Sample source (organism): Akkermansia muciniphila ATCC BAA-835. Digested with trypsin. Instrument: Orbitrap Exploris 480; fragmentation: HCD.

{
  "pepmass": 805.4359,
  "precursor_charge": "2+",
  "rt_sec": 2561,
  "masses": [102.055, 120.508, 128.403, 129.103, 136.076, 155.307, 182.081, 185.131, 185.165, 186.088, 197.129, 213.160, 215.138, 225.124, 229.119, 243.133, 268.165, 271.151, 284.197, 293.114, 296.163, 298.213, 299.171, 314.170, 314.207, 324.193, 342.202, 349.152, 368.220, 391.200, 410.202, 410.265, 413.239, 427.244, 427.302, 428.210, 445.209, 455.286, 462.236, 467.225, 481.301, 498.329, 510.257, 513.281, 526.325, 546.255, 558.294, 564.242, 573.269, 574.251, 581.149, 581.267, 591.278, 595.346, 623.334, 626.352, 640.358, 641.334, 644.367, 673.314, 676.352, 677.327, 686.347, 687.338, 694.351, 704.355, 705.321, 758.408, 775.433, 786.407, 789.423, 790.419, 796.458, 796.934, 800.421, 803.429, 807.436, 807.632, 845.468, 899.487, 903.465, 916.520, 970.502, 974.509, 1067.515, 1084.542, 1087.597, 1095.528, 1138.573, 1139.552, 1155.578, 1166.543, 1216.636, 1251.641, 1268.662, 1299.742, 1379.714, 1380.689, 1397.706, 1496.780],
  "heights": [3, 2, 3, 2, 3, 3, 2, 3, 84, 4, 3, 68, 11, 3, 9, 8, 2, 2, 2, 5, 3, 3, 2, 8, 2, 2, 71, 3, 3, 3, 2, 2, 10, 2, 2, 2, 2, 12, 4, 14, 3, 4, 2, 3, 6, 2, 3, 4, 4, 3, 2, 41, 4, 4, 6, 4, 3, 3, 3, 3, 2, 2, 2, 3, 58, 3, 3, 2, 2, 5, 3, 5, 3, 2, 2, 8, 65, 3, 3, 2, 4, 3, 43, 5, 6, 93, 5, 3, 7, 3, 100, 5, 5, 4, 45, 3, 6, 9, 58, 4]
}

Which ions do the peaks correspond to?
182.08	y1
467.23	y3
581.27	y4
694.35	y5
807.44	y6
970.50	y7
1084.54	y8
1155.58	y9
1268.66	y10
1397.71	y11
1496.78	y12
213.16	b2
342.20	b3
455.29	b4
526.33	b5
803.43	b7
916.52	b8
1299.74	b11
293.11	y2-H2O
564.24	y4-NH3
677.33	y5-NH3
789.42	y6-H2O
1067.52	y8-NH3
1251.64	y10-NH3
1380.69	y11-NH3
324.19	b3-H2O
623.33	b6-NH3
786.41	b7-NH3
899.49	b8-NH3
185.17	a2
314.21	a3
498.33	a5
775.43	a7
186.09	int(AN)
215.14	int(EL-CO)
225.12	int(EL-H2O)
229.12	int(VE)
243.13	int(EL)
271.15	int(NR)
296.16	int(ELA-H2O)
299.17	int(LAN)
314.17	int(ELA)
349.15	int(ANY)
391.20	int(NYL)
413.24	int(VELA)
462.24	int(LANY)
513.28	int(LNRE)
102.06	Imm-E
136.08	Imm-Y

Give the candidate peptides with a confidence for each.
LVELANYLLNREY
Chance of being right: 0.99
Lower-ranked matches: n/a

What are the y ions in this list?
y1, y3, y4, y5, y6, y7, y8, y9, y10, y11 and y12.

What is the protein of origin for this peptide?
Polyprenyl synthetase (Amuc_1264, B2URK4), residues 285 to 297.